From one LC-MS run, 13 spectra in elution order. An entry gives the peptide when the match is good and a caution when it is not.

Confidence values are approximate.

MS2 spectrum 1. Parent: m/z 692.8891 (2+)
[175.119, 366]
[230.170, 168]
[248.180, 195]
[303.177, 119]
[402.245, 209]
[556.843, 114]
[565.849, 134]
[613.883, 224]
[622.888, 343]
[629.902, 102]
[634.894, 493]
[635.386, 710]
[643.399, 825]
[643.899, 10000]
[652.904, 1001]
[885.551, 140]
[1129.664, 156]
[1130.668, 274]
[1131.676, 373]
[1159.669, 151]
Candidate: (tmt)-NTK(tmt)T(ph)VQR
Probability correct: 55%
Not ruled out: (tmt)-NT(ph)K(tmt)TVQR (40%)
Protein's organism: Danio rerio
Fragment ions (top candidate): y1 = 175.119 | y2 = 303.177 | y3 = 402.245 | b4-H3PO4 = 885.551 | b6-H3PO4 2+ = 556.843 | precursor-H3PO4 2+ = 643.899 | cleaved tag = 230.170

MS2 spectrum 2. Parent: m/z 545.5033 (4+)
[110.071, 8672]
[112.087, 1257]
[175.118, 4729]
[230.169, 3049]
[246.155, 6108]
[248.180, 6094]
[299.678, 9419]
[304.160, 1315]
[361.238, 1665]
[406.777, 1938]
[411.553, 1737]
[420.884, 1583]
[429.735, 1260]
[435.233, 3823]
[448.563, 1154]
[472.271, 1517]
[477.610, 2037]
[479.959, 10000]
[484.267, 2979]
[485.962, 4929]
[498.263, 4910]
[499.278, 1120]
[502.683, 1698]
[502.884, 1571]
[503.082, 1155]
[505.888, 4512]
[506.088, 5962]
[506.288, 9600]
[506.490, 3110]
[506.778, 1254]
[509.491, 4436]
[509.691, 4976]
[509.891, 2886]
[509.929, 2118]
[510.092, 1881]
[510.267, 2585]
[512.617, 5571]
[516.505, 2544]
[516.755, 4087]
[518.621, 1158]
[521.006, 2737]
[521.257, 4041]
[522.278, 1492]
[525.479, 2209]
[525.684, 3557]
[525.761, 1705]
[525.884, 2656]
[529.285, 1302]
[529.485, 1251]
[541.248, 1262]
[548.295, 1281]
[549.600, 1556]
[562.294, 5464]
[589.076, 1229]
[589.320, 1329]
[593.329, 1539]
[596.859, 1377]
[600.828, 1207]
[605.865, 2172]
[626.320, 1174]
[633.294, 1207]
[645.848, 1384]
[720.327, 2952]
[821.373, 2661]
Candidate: (tmt)-RPDYPHQHTSES(ph)PYR
Probability correct: 90%
Not ruled out: (tmt)-RPDYPHQHTS(ph)ESPYR (5%)
Formula: C89[13C]4H137N27[15N]O31P | Precursor mass error: -0.3 ppm | Matched intensity: 31% | Protein's organism: Danio rerio | Stretches of unproven order: R1-D3, Y4-P5, T9-S12, P13-Y14
Fragment ions (top candidate): y1 = 175.118 | y3 = 435.233 | b3 2+ = 299.678 | b5 2+ = 429.735 | b6 2+ = 498.263 | b7 2+ = 562.294 | b8 3+ = 420.884 | y5-H3PO4 = 633.294 | y6-H3PO4 = 720.327 | y7-H3PO4 = 821.373 | precursor-H3PO4 4+ = 521.006 | precursor-NH3 4+ = 541.248 | imm H = 110.071 | imm R-NH3 = 112.087 | cleaved tag = 230.169 | precursor-H3PO4 4+ isotope = 521.257

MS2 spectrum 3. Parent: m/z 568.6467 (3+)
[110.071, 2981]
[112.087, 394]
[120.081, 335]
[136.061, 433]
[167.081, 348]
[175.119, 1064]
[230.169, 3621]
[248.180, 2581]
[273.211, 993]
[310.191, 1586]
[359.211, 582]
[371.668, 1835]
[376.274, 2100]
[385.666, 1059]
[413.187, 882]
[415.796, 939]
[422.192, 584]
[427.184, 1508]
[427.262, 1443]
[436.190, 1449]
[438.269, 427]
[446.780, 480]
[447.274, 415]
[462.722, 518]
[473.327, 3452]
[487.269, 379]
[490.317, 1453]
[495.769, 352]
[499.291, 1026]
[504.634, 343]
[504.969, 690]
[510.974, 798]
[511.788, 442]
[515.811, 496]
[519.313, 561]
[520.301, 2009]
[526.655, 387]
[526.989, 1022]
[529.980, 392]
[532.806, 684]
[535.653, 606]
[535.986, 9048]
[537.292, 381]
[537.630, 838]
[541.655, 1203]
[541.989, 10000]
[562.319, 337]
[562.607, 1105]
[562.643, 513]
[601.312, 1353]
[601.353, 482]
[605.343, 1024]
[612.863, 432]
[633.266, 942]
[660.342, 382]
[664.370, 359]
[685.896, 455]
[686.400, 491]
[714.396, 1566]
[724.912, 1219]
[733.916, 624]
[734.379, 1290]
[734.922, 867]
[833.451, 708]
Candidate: (tmt)-EQNIPPRS(ph)PK(tmt)
Probability correct: 99%
Formula: C66[13C]8H125N18[15N]2O23P | Precursor mass error: +0.6 ppm | Matched intensity: 32% | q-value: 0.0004 | Protein's organism: Danio rerio | Stretches of unproven order: P5-R7
Fragment ions: y1 = 376.274 | y2 = 473.327 | y6 2+ = 495.769 | b1 = 359.211 | b2 = 487.269 | b3 = 601.312 | b4 = 714.396 | b7 2+ = 532.806 | y6-H3PO4 2+ = 446.780 | a4 = 686.400 | precursor-H3PO4 3+ = 535.986 | precursor-H2O 3+ = 562.643 | imm R-NH3 = 112.087 | cleaved tag = 230.169

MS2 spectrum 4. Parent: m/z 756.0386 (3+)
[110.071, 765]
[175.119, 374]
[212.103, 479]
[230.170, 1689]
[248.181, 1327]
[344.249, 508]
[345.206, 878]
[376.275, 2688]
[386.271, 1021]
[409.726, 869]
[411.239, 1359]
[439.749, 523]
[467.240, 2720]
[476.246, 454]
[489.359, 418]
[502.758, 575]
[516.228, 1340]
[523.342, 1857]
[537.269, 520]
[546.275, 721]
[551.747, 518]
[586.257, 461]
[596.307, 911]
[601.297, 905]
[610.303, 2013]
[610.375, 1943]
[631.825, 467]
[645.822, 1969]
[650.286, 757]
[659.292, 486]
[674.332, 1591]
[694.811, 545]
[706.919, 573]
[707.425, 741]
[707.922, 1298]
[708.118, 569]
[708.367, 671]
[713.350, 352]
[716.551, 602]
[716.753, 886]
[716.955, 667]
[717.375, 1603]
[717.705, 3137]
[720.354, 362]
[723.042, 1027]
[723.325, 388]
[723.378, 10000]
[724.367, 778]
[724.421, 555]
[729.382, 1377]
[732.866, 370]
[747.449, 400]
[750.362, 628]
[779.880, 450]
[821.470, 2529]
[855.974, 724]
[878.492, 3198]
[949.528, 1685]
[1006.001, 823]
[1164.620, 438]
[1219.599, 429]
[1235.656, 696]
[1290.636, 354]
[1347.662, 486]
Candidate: (tmt)-RHPS(ph)EDASQAGPNSFK(tmt)
Probability correct: 99%
Formula: C88[13C]8H151N26[15N]2O33P | Precursor mass error: -0.2 ppm | Matched intensity: 68% | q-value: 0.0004 | Protein's organism: Danio rerio | Stretches of unproven order: H2-D6, S8-Q9
Fragment ions: y1 = 376.275 | y2 = 523.342 | y3 = 610.375 | y4 = 724.421 | y5 = 821.470 | y5 2+ = 411.239 | y6 = 878.492 | y6 2+ = 439.749 | y7 = 949.528 | y9 = 1164.620 | y10 = 1235.656 | b1 = 386.271 | b6 2+ = 516.228 | b7 2+ = 551.747 | b9 2+ = 659.292 | b10 2+ = 694.811 | b11 2+ = 723.325 | b4-H3PO4 2+ = 345.206 | b5-H3PO4 2+ = 409.726 | b6-H3PO4 2+ = 467.240 | b7-H3PO4 2+ = 502.758 | b8-H3PO4 2+ = 546.275 | b8-H2O 2+ = 586.257 | b9-H3PO4 = 1219.599 | b9-H3PO4 2+ = 610.303 | b9-H2O 2+ = 650.286 | b10-H3PO4 = 1290.636 | b10-H3PO4 2+ = 645.822 | b11-H3PO4 = 1347.662 | b11-H3PO4 2+ = 674.332 | b13-H3PO4 2+ = 779.880 | precursor-H3PO4 3+ = 723.378 | precursor-NH3 3+ = 750.362 | internal PN = 212.103 | imm H = 110.071 | cleaved tag = 230.170

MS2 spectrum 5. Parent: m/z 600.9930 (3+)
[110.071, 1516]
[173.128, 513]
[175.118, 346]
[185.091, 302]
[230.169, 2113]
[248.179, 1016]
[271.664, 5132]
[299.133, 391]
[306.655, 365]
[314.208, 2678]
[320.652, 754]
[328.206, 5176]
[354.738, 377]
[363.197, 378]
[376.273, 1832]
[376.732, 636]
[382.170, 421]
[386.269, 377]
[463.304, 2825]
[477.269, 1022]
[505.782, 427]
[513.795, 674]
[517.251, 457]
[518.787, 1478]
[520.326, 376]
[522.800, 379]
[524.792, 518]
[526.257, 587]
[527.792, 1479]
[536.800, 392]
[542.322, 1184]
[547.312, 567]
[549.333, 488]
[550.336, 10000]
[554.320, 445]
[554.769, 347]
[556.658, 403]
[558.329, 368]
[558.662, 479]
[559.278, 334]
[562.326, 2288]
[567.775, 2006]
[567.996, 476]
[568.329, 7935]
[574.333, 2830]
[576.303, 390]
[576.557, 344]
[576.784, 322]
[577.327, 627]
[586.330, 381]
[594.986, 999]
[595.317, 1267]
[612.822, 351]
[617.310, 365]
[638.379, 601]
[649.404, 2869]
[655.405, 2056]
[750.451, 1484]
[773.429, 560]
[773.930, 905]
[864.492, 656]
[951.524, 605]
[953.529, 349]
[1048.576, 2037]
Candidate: (tmt)-RSS(ph)LPSNTVSSK(tmt)
Probability correct: 75%
Not ruled out: (tmt)-RS(ph)SLPSNTVSSK(tmt) (20%)
Protein's organism: Danio rerio
Fragment ions (top candidate): y1 = 376.273 | y2 = 463.304 | y3 = 550.336 | y4 = 649.404 | y5 = 750.451 | y6 = 864.492 | y7 = 951.524 | y8 = 1048.576 | y8 2+ = 524.792 | b1 = 386.269 | b3 2+ = 320.652 | b7 2+ = 526.257 | b8 2+ = 576.784 | b3-H3PO4 = 542.322 | b3-H3PO4 2+ = 271.664 | b4-H3PO4 = 655.405 | b4-H3PO4 2+ = 328.206 | b5-H3PO4 2+ = 376.732 | b7-H3PO4 = 953.529 | b7-H3PO4 2+ = 477.269 | b7-H2O 2+ = 517.251 | b8-H3PO4 2+ = 527.792 | b8-H2O 2+ = 567.775 | b9-H3PO4 2+ = 577.327 | b9-H2O 2+ = 617.310 | precursor-H3PO4 3+ = 568.329 | precursor-H2O 3+ = 594.986 | precursor-NH3 3+ = 595.317 | internal PS = 185.091 | internal PSN = 299.133 | cleaved tag = 230.169

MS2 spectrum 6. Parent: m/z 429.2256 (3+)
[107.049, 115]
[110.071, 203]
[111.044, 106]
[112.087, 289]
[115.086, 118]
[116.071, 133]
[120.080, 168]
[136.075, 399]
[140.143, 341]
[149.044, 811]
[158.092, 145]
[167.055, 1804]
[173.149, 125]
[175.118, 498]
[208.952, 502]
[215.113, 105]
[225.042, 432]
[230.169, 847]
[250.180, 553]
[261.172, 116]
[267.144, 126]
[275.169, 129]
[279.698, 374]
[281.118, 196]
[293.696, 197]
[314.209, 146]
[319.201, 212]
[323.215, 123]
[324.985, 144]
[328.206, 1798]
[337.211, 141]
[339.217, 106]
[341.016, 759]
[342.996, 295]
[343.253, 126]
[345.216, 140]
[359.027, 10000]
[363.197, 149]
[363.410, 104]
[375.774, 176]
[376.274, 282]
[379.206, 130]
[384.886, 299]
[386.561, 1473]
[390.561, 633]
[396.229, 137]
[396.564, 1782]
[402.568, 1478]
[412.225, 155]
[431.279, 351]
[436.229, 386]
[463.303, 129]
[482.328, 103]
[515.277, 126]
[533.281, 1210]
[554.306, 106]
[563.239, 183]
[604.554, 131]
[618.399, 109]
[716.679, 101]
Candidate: (tmt)-LRSS(ph)PGFGR
Probability correct: 95%
Formula: C50[13C]4H90N16[15N]O17P | Precursor mass error: +0.5 ppm | Matched intensity: 26% | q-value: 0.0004 | Protein's organism: Danio rerio | Stretches of unproven order: F7-G8
Fragment ions: y1 = 175.118 | y3 = 379.206 | y4 = 436.229 | y5 = 533.281 | y5 2+ = 267.144 | b1 = 343.253 | b2 2+ = 250.180 | b3 2+ = 293.696 | y1-NH3 = 158.092 | y2-NH3 = 215.113 | b2-NH3 = 482.328 | b4-H3PO4 2+ = 328.206 | precursor-H3PO4 3+ = 396.564 | imm R-NH3 = 112.087 | imm F = 120.080 | cleaved tag = 230.169

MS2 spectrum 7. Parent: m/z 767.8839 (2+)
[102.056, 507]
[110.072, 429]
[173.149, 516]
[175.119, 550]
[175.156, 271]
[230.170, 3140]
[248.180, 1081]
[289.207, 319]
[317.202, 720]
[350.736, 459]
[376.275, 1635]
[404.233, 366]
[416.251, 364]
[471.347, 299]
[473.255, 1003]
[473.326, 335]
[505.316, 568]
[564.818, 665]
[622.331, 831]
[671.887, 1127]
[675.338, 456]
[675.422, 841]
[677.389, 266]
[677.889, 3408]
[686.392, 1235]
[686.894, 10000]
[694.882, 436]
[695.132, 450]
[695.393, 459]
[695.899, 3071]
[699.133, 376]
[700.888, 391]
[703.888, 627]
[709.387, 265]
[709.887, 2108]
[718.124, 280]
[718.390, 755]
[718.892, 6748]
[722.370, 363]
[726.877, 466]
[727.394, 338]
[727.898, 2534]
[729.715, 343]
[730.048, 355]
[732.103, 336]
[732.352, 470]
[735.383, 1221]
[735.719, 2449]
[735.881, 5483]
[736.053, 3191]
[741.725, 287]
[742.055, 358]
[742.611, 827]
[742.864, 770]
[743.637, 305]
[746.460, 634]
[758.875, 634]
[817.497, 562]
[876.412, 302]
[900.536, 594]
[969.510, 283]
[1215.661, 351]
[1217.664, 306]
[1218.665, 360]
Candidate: (tmt)-SSS(ph)M(ox)AAGLEK(tmt)
Probability correct: 95%
Formula: C55[13C]8H110N13[15N]2O24PS | Precursor mass error: +1.1 ppm | Matched intensity: 33% | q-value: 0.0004 | Protein's organism: Danio rerio | Stretches of unproven order: S3-M4, G7-L8
Fragment ions: y1 = 376.275 | y2 = 505.316 | y4 = 675.422 | y5 = 746.460 | y6 = 817.497 | b1 = 317.202 | b2 = 404.233 | y7-CH4SO = 900.536 | b3-H3PO4 = 473.255 | a1 = 289.207 | precursor-H3PO4 2+ = 718.892 | precursor-CH4SO 2+ = 735.881 | precursor-H2O 2+ = 758.875 | imm E = 102.056 | cleaved tag = 230.170

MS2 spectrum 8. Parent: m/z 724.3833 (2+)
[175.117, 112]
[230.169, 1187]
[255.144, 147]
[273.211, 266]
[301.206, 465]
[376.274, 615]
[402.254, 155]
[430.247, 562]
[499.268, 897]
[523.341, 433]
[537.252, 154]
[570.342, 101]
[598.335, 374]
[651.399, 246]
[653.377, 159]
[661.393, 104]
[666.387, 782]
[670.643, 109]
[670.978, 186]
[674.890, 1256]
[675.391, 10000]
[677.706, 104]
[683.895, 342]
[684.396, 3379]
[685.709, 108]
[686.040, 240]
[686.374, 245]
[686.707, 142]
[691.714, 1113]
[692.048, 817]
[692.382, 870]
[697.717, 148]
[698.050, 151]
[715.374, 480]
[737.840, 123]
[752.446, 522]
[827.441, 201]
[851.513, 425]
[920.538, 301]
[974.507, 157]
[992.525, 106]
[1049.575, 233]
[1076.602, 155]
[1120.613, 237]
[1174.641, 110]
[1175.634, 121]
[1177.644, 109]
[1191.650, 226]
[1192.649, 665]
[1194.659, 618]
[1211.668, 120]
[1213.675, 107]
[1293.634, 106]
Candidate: (tmt)-AES(ph)VTQFK(tmt)
Probability correct: 99%
Formula: C56[13C]8H105N12[15N]2O21P | Precursor mass error: -0.3 ppm | Matched intensity: 56% | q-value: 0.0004 | Protein's organism: Danio rerio | Stretches of unproven order: none
Fragment ions: y1 = 376.274 | y2 = 523.341 | y3 = 651.399 | y4 = 752.446 | y5 = 851.513 | b1 = 301.206 | b2 = 430.247 | y6-H3PO4 = 920.538 | y7-H3PO4 = 1049.575 | b3-H3PO4 = 499.268 | b4-H3PO4 = 598.335 | b6-H3PO4 = 827.441 | b7-H3PO4 = 974.507 | a1 = 273.211 | a2 = 402.254 | precursor-H3PO4 2+ = 675.391 | precursor-H2O 2+ = 715.374 | cleaved tag = 230.169

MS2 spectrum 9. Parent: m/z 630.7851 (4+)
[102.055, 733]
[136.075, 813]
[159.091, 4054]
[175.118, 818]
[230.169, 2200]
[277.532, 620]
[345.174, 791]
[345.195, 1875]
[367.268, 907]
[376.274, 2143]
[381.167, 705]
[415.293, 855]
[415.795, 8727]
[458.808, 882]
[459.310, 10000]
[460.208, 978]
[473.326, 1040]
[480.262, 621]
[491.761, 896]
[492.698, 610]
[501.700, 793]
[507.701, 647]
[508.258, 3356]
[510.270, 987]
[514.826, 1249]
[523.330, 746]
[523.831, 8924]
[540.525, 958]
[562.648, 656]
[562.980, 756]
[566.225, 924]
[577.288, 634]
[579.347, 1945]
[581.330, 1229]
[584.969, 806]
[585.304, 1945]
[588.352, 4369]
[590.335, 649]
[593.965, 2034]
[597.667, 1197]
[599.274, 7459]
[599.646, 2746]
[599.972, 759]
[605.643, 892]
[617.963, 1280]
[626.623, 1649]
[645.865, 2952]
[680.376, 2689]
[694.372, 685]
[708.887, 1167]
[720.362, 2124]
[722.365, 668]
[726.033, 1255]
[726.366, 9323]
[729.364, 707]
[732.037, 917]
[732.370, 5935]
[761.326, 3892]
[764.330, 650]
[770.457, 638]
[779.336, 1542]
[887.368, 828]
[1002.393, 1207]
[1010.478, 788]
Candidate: (tmt)-DYS(ph)SDWS(ph)DEESPK(tmt)K(tmt)
Probability correct: 60%
Not ruled out: (tmt)-DYSS(ph)DWS(ph)DEESPK(tmt)K(tmt) (35%)
Protein's organism: Danio rerio
Fragment ions (top candidate): y1 = 376.274 | y2 2+ = 367.268 | y3 2+ = 415.795 | y3 3+ = 277.532 | y4 2+ = 459.310 | y5 2+ = 523.831 | y6 2+ = 588.352 | y7 2+ = 645.865 | y8 2+ = 729.364 | b1 = 345.195 | b2 = 508.258 | y5-H2O 2+ = 514.826 | y6-H2O 2+ = 579.347 | y8-H3PO4 2+ = 680.376 | y8-H2O 2+ = 720.362 | b5-H3PO4 = 779.336 | a2 = 480.262 | imm E = 102.055 | imm Y = 136.075 | imm W = 159.091 | cleaved tag = 230.169

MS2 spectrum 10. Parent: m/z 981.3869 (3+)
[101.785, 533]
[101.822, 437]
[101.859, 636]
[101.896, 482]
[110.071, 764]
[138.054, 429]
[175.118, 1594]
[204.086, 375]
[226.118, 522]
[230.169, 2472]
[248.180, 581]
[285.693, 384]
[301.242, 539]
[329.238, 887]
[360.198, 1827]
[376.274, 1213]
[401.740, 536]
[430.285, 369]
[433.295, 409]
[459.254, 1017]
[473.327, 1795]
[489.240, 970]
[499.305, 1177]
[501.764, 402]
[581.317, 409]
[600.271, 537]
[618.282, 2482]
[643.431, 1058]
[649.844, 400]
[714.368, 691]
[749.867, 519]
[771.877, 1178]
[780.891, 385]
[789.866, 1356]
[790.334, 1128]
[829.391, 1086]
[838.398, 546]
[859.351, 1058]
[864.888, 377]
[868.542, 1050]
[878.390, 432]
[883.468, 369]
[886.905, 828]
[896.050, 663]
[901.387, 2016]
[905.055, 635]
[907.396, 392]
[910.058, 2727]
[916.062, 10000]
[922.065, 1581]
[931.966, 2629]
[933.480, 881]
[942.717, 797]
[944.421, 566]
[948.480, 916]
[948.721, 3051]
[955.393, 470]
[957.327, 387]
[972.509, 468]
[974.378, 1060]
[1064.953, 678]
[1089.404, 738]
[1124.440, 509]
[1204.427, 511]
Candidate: (tmt)-VTS(ph)FRDLMHEDDDDS(ph)GDEEGQR
Probability correct: 98%
Formula: C109[13C]4H175N32[15N]O53P2S | Precursor mass error: +2.6 ppm | Matched intensity: 43% | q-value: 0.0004 | Protein's organism: Danio rerio | Stretches of unproven order: S3-D12, G16-D17, G20-Q21
Fragment ions: y1 = 175.118 | y3 = 360.198 | y4 = 489.240 | y5 = 618.282 | y7 = 790.334 | y8 = 957.327 | b1 = 329.238 | b2 = 430.285 | b12 2+ = 878.390 | y5-H2O = 600.271 | y8-H3PO4 = 859.351 | y9-H3PO4 = 974.378 | y10-H3PO4 = 1089.404 | y11-H3PO4 = 1204.427 | y19-H3PO4 2+ = 1124.440 | b3-H3PO4 = 499.305 | b5-H3PO4 2+ = 401.740 | b6-H3PO4 2+ = 459.254 | b8-H3PO4 2+ = 581.317 | b9-H3PO4 2+ = 649.844 | b10-H3PO4 2+ = 714.368 | b11-H3PO4 2+ = 771.877 | b12-H3PO4 2+ = 829.391 | b13-H3PO4 2+ = 886.905 | b14-H3PO4 2+ = 944.421 | a1 = 301.242 | precursor-H3PO4 3+ = 948.721 | imm H = 110.071 | cleaved tag = 230.169

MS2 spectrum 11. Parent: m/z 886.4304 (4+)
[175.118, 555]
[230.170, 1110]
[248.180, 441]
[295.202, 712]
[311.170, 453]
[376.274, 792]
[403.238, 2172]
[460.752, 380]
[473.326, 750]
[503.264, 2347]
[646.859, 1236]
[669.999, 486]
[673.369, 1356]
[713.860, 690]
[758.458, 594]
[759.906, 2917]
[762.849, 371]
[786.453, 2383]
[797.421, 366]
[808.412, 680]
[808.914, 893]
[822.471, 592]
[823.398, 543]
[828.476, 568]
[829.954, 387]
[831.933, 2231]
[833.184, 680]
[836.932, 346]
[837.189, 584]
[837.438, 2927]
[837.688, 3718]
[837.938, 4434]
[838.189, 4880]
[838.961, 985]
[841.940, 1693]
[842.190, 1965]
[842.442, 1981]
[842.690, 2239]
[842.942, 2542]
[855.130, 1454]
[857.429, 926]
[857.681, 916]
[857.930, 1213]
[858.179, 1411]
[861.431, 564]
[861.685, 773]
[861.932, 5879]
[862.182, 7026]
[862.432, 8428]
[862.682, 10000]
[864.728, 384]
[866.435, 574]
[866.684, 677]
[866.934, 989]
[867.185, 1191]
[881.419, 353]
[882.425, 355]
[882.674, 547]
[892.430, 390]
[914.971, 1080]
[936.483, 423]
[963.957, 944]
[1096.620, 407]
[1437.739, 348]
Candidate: (tmt)-TGDLGIPVNPEDRS(ph)PS(ph)PEPIYNSEGK(tmt)R
Probability correct: 90%
Formula: C141[13C]8H240N38[15N]2O55P2 | Precursor mass error: +0.8 ppm | Matched intensity: 53% | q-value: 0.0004 | Protein's organism: Danio rerio | Stretches of unproven order: T1-D3, L4-G5, P7-N9, P10-D12, S14-S16, P17-E18, P19-N22, S23-E24, G25-K26
Fragment ions: y1 = 175.118 | y3 2+ = 295.202 | y5 2+ = 403.238 | y9 2+ = 646.859 | y11 2+ = 759.906 | b3 = 503.264 | b5 = 673.369 | b6 = 786.453 | b9 = 1096.620 | b12 = 1437.739 | b13 2+ = 797.421 | y13-H3PO4 2+ = 842.942 | b14-H3PO4 2+ = 831.933 | b16-H3PO4 2+ = 963.957 | a6 = 758.458 | precursor-H3PO4 4+ = 861.932 | internal PVN = 311.170 | cleaved tag = 230.170 | precursor-H3PO4 4+ isotope = 862.182 | precursor-H3PO4 4+ 2nd isotope = 862.432 | precursor-H3PO4 4+ 3rd isotope = 862.682

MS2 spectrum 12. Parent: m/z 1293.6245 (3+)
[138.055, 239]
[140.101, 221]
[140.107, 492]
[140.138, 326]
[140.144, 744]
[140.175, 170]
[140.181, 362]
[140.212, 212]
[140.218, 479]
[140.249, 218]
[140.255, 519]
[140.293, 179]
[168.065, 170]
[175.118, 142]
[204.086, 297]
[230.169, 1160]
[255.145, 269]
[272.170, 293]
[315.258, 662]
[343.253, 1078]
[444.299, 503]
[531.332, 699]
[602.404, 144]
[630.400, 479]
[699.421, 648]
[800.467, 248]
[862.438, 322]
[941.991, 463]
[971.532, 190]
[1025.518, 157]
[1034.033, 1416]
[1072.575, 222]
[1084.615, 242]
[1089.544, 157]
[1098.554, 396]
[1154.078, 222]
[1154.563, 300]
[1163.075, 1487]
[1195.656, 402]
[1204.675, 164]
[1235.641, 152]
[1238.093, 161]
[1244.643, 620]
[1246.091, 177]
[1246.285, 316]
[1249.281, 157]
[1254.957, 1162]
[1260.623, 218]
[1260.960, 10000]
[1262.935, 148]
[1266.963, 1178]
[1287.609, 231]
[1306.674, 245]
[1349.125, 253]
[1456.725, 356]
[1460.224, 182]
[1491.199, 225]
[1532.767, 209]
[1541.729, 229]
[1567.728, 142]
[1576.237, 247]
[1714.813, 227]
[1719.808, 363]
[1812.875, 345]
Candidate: (tmt)-ITSVS(ph)TGNLC(cam)PDEEPSPPRPEAYPIPTQTYPR
Probability correct: 95%
Not ruled out: (tmt)-ITSVST(ph)GNLC(cam)PDEEPSPPRPEAYPIPTQTYPR (5%)
Formula: C164[13C]4H262N42[15N]O58PS | Precursor mass error: +2.1 ppm | Matched intensity: 74% | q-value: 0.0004 | Protein's organism: Danio rerio | Stretches of unproven order: G7-L9, C10-D12, P15-S16, P17-R19, P20-E21, P24-I25, P26-Y30
Fragment ions (top candidate): y1 = 175.118 | y2 = 272.170 | y7 = 862.438 | y9 = 1072.575 | y10 = 1235.641 | y11 = 1306.674 | y13 = 1532.767 | y16 2+ = 941.991 | y18 2+ = 1034.033 | y19 2+ = 1098.554 | y20 2+ = 1163.075 | y23 2+ = 1349.125 | y26 2+ = 1491.199 | y27 2+ = 1541.729 | b1 = 343.253 | b2 = 444.299 | b3 = 531.332 | b4 = 630.400 | y2-NH3 = 255.145 | y18-NH3 2+ = 1025.518 | y19-H2O 2+ = 1089.544 | y20-H2O 2+ = 1154.078 | y20-NH3 2+ = 1154.563 | y28-H3PO4 2+ = 1576.237 | y31-H3PO4 2+ = 1719.808 | b5-H3PO4 = 699.421 | b6-H3PO4 = 800.467 | b8-H3PO4 = 971.532 | b9-H3PO4 = 1084.615 | b10-H3PO4 = 1244.643 | b12-H3PO4 = 1456.725 | b14-H3PO4 = 1714.813 | b21-H3PO4 2+ = 1238.093 | b25-H3PO4 2+ = 1460.224 | a1 = 315.258 | a4 = 602.404 | precursor-H3PO4 3+ = 1260.960 | precursor-H2O 3+ = 1287.609 | cleaved tag = 230.169

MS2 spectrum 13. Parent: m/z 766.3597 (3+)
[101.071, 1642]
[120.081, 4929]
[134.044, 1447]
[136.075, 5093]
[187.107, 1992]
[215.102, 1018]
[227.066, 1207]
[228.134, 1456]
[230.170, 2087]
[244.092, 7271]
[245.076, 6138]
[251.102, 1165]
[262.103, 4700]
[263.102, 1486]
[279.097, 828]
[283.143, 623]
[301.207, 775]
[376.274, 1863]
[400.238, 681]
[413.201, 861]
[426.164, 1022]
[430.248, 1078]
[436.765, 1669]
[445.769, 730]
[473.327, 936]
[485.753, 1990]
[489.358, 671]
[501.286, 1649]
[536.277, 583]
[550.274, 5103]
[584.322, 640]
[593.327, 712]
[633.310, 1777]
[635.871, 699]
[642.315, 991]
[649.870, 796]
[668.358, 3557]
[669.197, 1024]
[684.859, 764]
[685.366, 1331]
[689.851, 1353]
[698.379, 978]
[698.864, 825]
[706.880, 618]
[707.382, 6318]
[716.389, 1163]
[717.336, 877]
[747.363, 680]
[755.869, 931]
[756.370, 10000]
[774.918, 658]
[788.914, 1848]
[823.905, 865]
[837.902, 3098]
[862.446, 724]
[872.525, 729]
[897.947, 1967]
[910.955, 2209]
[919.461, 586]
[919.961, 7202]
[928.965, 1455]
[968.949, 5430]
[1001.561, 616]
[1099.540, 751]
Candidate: (tmt)-TS(ph)K(tmt)DEPSIDYFDVQD
Probability correct: 55%
Not ruled out: (tmt)-T(ph)SK(tmt)DEPSIDYFDVQD (45%)
Protein's organism: Danio rerio
Fragment ions (top candidate): y1 = 134.044 | y2 = 262.103 | b4 2+ = 485.753 | b5 = 1099.540 | b5 2+ = 550.274 | b7 2+ = 642.315 | b8 2+ = 698.864 | b9 2+ = 756.370 | b10 2+ = 837.902 | b12 2+ = 968.949 | y2-H2O = 244.092 | y2-NH3 = 245.076 | b2-H3PO4 = 400.238 | b4-H3PO4 = 872.525 | b4-H3PO4 2+ = 436.765 | b5-H3PO4 = 1001.561 | b5-H3PO4 2+ = 501.286 | b7-H3PO4 2+ = 593.327 | b7-H2O 2+ = 633.310 | b8-H3PO4 2+ = 649.870 | b8-H2O 2+ = 689.851 | b9-H3PO4 2+ = 707.382 | b9-H2O 2+ = 747.363 | b10-H3PO4 2+ = 788.914 | b11-H3PO4 2+ = 862.446 | b12-H3PO4 2+ = 919.961 | internal DV-CO = 187.107 | internal DV = 215.102 | internal VQ = 228.134 | internal DY-CO = 251.102 | internal FD = 263.102 | internal DY = 279.097 | internal PSID = 413.201 | internal DYF = 426.164 | imm Q = 101.071 | imm F = 120.081 | imm Y = 136.075 | cleaved tag = 230.170

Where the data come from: Taxonomy: Danio rerio. Experimental condition: material: liver; extract: IMAC phosphopeptide enrichment; tmt mix: wild type and elovl6 knockout livers. The protein sample was treated with trypsin for digestion. Measured on Q Exactive Plus (HCD).